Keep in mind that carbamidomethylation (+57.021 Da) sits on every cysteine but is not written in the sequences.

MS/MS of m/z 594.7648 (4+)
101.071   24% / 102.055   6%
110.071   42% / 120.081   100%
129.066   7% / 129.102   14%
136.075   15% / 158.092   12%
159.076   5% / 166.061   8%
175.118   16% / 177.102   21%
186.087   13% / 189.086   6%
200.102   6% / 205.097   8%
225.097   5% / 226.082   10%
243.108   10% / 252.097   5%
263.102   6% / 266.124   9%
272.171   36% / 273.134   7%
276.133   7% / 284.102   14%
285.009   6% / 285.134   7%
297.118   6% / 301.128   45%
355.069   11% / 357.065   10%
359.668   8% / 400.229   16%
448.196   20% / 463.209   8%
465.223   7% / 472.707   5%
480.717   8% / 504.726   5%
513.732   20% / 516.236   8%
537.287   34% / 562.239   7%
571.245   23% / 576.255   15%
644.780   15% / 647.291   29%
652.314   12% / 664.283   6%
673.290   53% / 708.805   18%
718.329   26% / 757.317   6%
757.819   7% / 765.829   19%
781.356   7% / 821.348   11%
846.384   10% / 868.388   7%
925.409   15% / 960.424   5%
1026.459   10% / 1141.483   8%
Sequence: YHFQAAQNAGFDTGSEDHQPR - secure
Mods: none | Monoisotopic mass: 2375.0315 Da | Intensity explained: 89% | Cleavages seen: 19 of 20 | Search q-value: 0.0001 | Measured neutral mass: 2375.030 Da | Order not shown by the fragments: Y1-H2
Annotation: 175.12 (y1) | 272.17 (y2) | 400.23 (y3) | 537.29 (y4) | 652.31 (y5) | 781.36 (y6) | 868.39 (y7) | 925.41 (y8) | 463.21 (y8++) | 1026.46 (y9) | 513.73 (y9++) | 1141.48 (y10) | 571.25 (y10++) | 644.78 (y11++) | 673.29 (y12++) | 708.81 (y13++) | 765.83 (y14++) | 301.13 (b2) | 448.20 (b3) | 576.26 (b4) | 647.29 (b5) | 718.33 (b6) | 359.67 (b6++) | 846.38 (b7) | 960.42 (b8) | 480.72 (b8++) | 516.24 (b9++) | 158.09 (y1-NH3) | 504.73 (y9-H2O++) | 562.24 (y10-H2O++) | 664.28 (y12-H2O++) | 757.32 (y14-NH3++) | 821.35 (y15-NH3++) | 273.13 (a2) | 129.07 (internal-AG) | 159.08 (internal-TG) | 177.10 (internal-GF-CO) | 186.09 (internal-NA) | 200.10 (internal-QA) | 205.10 (internal-GF) | 243.11 (internal-QN) | 263.10 (internal-FD) | 266.12 (internal-HQ) | 276.13 (internal-FQ) | 285.13 (internal-HF) | 101.07 (immonium Q) | 102.06 (immonium E) | 110.07 (immonium H) | 120.08 (immonium F) | 136.08 (immonium Y) | 757.82 (y14-NH3++ iso1)

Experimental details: Derived from Brugia malayi. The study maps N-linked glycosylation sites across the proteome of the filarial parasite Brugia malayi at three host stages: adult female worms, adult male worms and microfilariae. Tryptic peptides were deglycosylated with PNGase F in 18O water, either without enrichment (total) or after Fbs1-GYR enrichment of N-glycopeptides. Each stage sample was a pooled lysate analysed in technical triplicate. Conditions of this sample: material: whole worms; time: adult male; treatment: PNGase F deglycosylation in 18O water; extract: total tryptic peptides (no enrichment). Protease: trypsin. The instrument used was Q Exactive.